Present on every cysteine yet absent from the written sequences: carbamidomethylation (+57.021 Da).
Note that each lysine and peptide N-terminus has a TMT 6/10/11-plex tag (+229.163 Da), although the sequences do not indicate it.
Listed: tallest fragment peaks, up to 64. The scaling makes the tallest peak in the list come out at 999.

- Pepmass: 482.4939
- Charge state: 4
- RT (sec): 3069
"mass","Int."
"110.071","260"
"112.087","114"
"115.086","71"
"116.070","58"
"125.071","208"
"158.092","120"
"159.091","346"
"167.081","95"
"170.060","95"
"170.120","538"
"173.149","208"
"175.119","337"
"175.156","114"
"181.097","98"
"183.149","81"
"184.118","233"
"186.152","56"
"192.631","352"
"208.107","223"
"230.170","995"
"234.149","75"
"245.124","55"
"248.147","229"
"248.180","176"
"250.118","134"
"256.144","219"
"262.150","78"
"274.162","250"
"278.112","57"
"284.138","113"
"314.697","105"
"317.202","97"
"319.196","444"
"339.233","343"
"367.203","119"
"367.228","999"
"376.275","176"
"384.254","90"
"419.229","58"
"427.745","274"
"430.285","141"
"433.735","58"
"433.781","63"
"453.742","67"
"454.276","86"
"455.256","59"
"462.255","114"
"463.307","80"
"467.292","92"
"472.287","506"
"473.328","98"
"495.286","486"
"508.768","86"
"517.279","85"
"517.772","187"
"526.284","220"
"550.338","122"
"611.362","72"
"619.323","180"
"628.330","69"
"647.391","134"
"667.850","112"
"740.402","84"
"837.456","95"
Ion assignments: 175.119 is y1; 262.150 is y2; 472.287 is y4; 314.697 is y5++; 427.745 is y7++; 367.228 is b1; 184.118 is b1++; 495.286 is b2; 248.147 is b2++; 453.742 is b5++; 158.092 is y1-NH3; 245.124 is y2-NH3; 454.276 is y4-H2O; 455.256 is y4-NH3; 611.362 is y5-NH3; 740.402 is y6-NH3; 837.456 is y7-NH3; 419.229 is y7-NH3++; 462.255 is y8-H3PO4++; 526.284 is y9-H3PO4++; 619.323 is y10-H3PO4++; 667.850 is y11-H3PO4++; 339.233 is a1; 467.292 is a2; 256.144 is internal-PW-CO; 284.138 is internal-PW; 110.071 is H immonium; 112.087 is R-NH3 immonium; 159.091 is W immonium; 230.170 is whole tag
Suggested sequence: HQPWQS(+79.97)PERPLSR (99%)
Mods: phosphorylation on S6; Formula: C79[13C]4H129N25[15N]O25P; Theoretical neutral mass: 1925.9464 Da; Mass error: +0.0 ppm; Bonds covered: 8 of 12; Source protein: Zinc phosphodiesterase ELAC protein 2 (ELAC2, Q9BQ52); Location: 194-206; Taxon: Homo sapiens; Order not fixed by the main ion series: P3-Q5, P7-E8, P10-L11

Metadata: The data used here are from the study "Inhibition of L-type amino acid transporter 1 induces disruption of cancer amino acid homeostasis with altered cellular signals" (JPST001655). The sample analysed here came from Homo sapiens. Recorded for this sample: material: biliary tract cancer cells; strain: KKU-100; time: 15 min; extract: Fe(III)-IMAC phosphopeptide enrichment. The protease here was trypsin. The experiment used Q Exactive as its mass spectrometer.